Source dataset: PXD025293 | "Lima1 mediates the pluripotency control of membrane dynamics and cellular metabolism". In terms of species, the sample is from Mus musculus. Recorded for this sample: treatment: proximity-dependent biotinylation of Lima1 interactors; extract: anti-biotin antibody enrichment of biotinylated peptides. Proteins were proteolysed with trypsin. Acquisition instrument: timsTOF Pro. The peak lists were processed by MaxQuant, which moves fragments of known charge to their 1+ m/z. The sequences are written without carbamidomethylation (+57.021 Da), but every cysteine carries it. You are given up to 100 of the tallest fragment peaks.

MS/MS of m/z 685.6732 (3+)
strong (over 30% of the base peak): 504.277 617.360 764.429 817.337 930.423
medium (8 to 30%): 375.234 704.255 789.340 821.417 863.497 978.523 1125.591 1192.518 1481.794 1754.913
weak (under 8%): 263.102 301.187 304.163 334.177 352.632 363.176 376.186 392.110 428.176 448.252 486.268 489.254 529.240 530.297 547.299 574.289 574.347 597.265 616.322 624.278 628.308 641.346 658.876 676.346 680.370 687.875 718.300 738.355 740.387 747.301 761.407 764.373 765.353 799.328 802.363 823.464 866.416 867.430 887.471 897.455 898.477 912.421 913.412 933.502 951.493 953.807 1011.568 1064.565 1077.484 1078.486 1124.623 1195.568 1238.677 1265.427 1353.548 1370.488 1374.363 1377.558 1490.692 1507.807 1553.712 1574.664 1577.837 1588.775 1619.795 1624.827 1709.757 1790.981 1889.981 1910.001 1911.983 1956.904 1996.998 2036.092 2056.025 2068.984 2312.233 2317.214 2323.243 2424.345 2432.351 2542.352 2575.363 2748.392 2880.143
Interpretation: AGPSDM[Oxidation]ELLFDVFLETVR
Probability correct: 0.99
Formula: C92H143N21O30S
Calculated mass: 2054.0030 Da
Mass error: -2.6 ppm
Intensity explained: 65%
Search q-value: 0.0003
Protein: Multifunctional protein CAD (Cad, B2RQC6)
Position in protein: 341-358
Protein's organism: Mus musculus
Observed mass: 2053.998 Da
Order not shown by the fragments: A1-D5, M6-E7, T16-R18
Fragment ions: 764.429 is y6; 617.360 is y5; 504.277 is y4; 817.337 is b8; 930.423 is b9; 978.523 is y8; 863.497 is y7; 704.255 is b7; 1192.518 is b11; 375.234 is y3; 1125.591 is y9; 789.340 is a8; 263.102 is internal FD; 376.186 is internal LFD; 799.328 is b8-H2O; 486.268 is y4-H2O; 392.110 is internal DM[Oxidation]E; 428.176 is b5; 1238.677 is y10; 1077.484 is b10